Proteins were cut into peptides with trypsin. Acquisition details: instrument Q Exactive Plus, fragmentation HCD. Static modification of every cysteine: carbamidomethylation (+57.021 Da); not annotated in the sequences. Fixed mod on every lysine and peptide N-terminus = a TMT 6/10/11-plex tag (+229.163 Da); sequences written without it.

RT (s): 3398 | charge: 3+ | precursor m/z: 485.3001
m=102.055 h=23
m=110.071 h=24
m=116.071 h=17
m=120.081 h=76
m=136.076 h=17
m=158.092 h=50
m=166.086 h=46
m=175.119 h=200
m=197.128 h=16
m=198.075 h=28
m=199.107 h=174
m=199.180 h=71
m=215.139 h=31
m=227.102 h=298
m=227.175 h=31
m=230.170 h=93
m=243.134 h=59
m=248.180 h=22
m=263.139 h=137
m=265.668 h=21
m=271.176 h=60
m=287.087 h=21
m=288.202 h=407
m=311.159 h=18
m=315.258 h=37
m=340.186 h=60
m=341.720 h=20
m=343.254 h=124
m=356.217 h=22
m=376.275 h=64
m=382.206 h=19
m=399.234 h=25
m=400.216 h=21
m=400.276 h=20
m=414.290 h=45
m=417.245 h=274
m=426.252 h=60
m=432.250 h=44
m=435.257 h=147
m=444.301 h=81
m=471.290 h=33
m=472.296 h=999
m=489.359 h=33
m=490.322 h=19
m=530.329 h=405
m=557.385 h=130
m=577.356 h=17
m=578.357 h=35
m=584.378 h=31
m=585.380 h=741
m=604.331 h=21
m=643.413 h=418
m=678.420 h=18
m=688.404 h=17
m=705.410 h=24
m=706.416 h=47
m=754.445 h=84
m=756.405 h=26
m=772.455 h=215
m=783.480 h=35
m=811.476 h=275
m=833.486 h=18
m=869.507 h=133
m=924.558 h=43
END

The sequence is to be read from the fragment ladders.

Precursor: m/z 485.3001; charge: 3+; neutral mass: 1452.878 Da.

y ions read from the C-terminal end; the starting point is water plus a proton (19.018):
y1 175.119: +156.101 = R
y2 288.202: +113.083 = L/I
y3 417.245: +129.043 = E
y4 530.329: +113.084 = L/I
y5 643.413: +113.084 = L/I
y6 772.455: +129.042 = E
y7 869.507: +97.052 = P
Subtracting the last y ion from MH+: 584.38 = unidentified residues

The b ladder begins at 1.007 (a proton) and is read from the N-terminus:
b1 343.254: +342.247 = L/I with the terminal +229.16
b2 472.296: +129.042 = E
b3 585.380: +113.084 = L/I
b5 811.476: +226.096 = a gap that could be E + P
b6 924.558: +113.082 = L/I

Peptide matched to the spectrum: LEIPELIELR, computed mass 1452.875 Da. The steps do not tell L from I, so the letters chosen there are not shown by the ladders.

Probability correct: 0.99
Identified fragments:
mz,ion
102.055,immonium E
158.092,y1-NH3+
175.119,y1+
199.107,internal PE-CO
199.180,internal LI-CO
215.139,internal EI-CO
227.102,internal PE
227.175,internal LI
230.170,intact tag
243.134,internal EI
265.668,y4++
271.176,y2-NH3+
288.202,y2+
315.258,a1+
340.186,internal EIP
343.254,b1+
356.217,internal ELI
399.234,y3-H2O+
400.216,y3-NH3+
417.245,y3+
426.252,y7-H2O++
435.257,y7++
444.301,a2+
472.296,b2+
530.329,y4+
557.385,a3+
585.380,b3+
643.413,y5+
754.445,y6-H2O+
772.455,y6+
783.480,a5+
811.476,b5+
869.507,y7+
924.558,b6+